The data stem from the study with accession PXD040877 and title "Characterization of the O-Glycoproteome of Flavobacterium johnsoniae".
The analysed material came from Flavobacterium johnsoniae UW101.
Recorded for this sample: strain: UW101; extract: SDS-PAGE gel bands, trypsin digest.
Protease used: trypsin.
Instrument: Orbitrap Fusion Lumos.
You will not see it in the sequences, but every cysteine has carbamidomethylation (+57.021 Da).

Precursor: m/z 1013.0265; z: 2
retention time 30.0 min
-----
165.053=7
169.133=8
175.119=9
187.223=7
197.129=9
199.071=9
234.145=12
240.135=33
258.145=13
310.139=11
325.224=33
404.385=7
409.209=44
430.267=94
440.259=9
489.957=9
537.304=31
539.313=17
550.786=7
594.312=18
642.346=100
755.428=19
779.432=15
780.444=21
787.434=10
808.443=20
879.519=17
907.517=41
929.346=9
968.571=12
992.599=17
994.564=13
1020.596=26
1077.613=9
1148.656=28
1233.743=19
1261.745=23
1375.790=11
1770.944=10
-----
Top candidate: RSNHVTIVLGAINNTQSNS
Confidence: 90%
PTMs: none
Error: -0.7 ppm
Intensity explained: 34%
Source protein: Large ribosomal subunit protein uL22 (rplV, A5FMZ5)
Location: 119-137
Precursor neutral mass: 2024.038 Da
Labelled peaks: b10²⁺ at 539.31, b5 at 594.31, a7 at 780.44, b15-NH3²⁺ at 787.43, b7 at 808.44, a8 at 879.52, b8 at 907.52, a9 at 992.60, b9 at 1020.60, b10 at 1077.61, b11 at 1148.66, a12 at 1233.74, b12 at 1261.75, b13 at 1375.79